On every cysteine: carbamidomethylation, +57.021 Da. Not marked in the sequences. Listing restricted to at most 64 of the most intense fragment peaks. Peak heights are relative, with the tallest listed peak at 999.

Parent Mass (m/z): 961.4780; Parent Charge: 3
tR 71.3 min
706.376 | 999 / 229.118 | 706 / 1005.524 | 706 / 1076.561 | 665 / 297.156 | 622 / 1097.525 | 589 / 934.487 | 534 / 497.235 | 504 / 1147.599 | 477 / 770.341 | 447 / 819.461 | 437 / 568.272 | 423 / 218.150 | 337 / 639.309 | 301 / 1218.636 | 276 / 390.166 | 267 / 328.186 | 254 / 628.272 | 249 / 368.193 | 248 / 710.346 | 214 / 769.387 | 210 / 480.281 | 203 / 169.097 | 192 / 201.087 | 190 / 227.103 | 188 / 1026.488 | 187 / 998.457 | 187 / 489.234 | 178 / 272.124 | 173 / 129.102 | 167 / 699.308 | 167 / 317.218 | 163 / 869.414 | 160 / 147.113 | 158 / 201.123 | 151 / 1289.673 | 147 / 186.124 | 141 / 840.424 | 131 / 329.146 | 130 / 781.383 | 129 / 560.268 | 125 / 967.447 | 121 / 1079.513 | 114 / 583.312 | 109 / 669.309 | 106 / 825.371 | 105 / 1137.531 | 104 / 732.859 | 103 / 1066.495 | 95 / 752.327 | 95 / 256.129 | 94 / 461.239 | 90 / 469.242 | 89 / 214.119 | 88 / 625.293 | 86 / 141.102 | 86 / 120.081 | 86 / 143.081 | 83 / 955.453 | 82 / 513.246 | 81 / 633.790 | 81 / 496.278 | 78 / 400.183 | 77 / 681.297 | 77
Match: VEVPASWADAAPAQAEAAAAADLPEYVAK (99%)
Modified residues: none; Elemental formula: C129H196N32O43; Calculated monoisotopic mass: 2881.4134 Da; Mass error: -0.4 ppm; Bonds covered: 21 of 28; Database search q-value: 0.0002; Observed mass: 2881.412 Da
Peak annotations:
* 147.11 = y1+
* 218.15 = y2+
* 317.22 = y3+
* 480.28 = y4+
* 706.38 = y6+
* 819.46 = y7+
* 934.49 = y8+
* 1005.52 = y9+
* 1076.56 = y10+
* 1147.60 = y11+
* 1218.64 = y12+
* 1289.67 = y13+
* 229.12 = b2+
* 328.19 = b3+
* 496.28 = b5+
* 583.31 = b6+
* 769.39 = b7+
* 840.42 = b8+
* 955.45 = b9+
* 1026.49 = b10+
* 1097.53 = b11+
* 129.10 = y1-H2O+
* 1079.51 = b11-H2O+
* 201.12 = a2+
* 141.10 = internal PA-CO
* 143.08 = internal AA
* 169.10 = internal PA
* 201.09 = internal AE
* 214.12 = internal AAA
* 227.10 = internal PE
* 256.13 = internal PAS
* 272.12 = internal AEA
* 297.16 = internal PAQ
* 329.15 = internal QAE
* 368.19 = internal APAQ
* 390.17 = internal PEY
* 400.18 = internal AQAE
* 489.23 = internal PEYV
* 497.24 = internal PAQAE
* 513.25 = internal PASWA
* 560.27 = internal PEYVA
* 568.27 = internal PAQAEA
* 628.27 = internal PASWAD

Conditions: The proteins underwent trypsin digestion. Precursors were fragmented using HCD; instrument: Orbitrap Exploris 480.